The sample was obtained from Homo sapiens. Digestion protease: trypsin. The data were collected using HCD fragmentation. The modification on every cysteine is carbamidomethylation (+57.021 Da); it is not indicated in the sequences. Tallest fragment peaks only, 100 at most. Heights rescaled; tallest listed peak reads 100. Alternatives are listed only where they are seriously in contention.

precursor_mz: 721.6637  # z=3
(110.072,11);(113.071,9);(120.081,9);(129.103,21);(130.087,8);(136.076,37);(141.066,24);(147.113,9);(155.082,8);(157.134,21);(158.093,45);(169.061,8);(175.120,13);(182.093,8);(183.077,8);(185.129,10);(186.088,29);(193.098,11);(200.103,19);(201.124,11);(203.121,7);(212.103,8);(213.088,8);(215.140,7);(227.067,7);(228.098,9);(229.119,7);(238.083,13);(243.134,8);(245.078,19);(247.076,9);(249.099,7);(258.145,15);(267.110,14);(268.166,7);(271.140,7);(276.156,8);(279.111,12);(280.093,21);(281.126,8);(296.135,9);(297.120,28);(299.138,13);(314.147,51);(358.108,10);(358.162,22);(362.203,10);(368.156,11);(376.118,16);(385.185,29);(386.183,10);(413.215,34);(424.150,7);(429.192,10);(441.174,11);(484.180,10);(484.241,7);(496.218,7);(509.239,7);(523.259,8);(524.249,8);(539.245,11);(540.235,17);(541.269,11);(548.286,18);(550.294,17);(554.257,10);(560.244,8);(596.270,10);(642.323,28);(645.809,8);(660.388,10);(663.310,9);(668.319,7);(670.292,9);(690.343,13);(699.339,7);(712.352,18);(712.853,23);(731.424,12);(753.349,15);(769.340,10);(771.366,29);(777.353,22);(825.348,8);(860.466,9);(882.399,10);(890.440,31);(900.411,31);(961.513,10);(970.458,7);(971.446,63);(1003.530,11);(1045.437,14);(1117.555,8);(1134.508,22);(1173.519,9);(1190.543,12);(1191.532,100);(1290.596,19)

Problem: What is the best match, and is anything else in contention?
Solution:
#1 NAQAIEDMVGYAQ(deam)ETQHEK, 99%

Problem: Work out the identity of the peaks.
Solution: {"y10": 1191.532, "y8": 971.446, "b3": 314.147, "a2": 158.093, "imm Y": 136.076, "y3": 413.215, "y7": 900.411, "b2": 186.088, "b4": 385.185, "y6": 771.366, "y5": 642.323, "b3-NH3": 297.120, "int IED": 358.162, "y9": 1134.508, "y1-H2O": 129.103, "int AI-CO": 157.134, "int AQ": 200.103, "y11": 1290.596, "int ED": 245.078, "int EDM": 376.118, "y2-H2O": 258.145, "y6-H2O": 753.349, "int HE": 267.110, "imm H": 110.072, "b4-NH3": 368.156, "y4": 541.269, "int AI": 185.129, "int EDM-H2O": 358.108, "y6^2+": 386.183, "y10^2+": 596.270, "y7-H2O": 882.399, "y10-H2O": 1173.519, "y1": 147.113, "b3-H2O": 296.135, "int DM": 247.076, "int IE": 243.134, "y2": 276.156, "b2-NH3": 169.061, "y1-NH3": 130.087, "y4-NH3": 524.249, "y11^2+": 645.809, "y4-H2O": 523.259, "int ED-H2O": 227.067, "y4^2+": 271.140, "int ETQH": 496.218, "int HE-H2O": 249.099, "int IE-CO": 215.140}

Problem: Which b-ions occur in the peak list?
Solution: b2, b3 and b4.